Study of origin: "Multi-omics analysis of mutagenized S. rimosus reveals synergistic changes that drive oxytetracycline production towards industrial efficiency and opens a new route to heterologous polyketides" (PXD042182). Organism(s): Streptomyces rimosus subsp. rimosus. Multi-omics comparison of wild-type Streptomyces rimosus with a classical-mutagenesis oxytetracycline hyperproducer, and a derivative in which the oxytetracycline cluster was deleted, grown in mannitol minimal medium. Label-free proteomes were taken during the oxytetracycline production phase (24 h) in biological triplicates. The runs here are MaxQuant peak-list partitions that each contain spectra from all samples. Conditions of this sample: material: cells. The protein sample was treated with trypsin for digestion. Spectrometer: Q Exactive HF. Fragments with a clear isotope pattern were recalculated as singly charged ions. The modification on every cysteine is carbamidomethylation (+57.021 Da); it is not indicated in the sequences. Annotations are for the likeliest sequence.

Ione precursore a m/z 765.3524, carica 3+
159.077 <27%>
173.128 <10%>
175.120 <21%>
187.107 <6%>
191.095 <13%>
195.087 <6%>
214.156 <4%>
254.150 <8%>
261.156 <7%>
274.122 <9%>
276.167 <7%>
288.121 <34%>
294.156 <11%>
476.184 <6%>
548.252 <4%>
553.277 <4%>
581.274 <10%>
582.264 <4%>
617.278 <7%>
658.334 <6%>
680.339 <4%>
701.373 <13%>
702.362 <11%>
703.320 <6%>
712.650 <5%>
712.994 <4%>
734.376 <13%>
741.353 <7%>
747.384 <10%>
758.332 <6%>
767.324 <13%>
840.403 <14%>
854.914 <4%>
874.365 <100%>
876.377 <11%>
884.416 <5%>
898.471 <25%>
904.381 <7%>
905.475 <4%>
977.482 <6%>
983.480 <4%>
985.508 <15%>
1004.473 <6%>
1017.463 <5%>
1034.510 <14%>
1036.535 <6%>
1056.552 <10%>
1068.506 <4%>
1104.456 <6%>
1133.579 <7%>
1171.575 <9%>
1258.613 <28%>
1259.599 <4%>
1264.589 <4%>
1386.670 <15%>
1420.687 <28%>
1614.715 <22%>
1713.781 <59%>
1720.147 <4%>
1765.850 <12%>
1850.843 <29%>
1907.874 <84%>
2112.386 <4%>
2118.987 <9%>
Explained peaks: y1 (175.120), y5 (617.278), y7 (874.365), y13(2+) (758.332), y14 (1614.715), y15 (1713.781), y16 (1850.843), y17 (1907.874), y19(2+) (1068.506), b2 (159.077), b3 (288.121), b6 (581.274), b7 (680.339), b14 (1420.687), a6 (553.277), int(GH) (195.087), int(VGH) (294.156)
Candidate: SAEVGHVVTRPDGDPCPCGQR
Probability correct: 99%
Modifications: only the fixed ones
Molecular formula: C92H148N32O33S2
Calculated mass: 2293.0328 Da
Precursor mass error: +1.1 ppm
Explained intensity: 53%
Protein's organism: Streptomyces rimosus
Neutral mass: 2293.035 Da
Stretches of unproven order: S1-A2, T9-D14, P15-C16, P17-Q20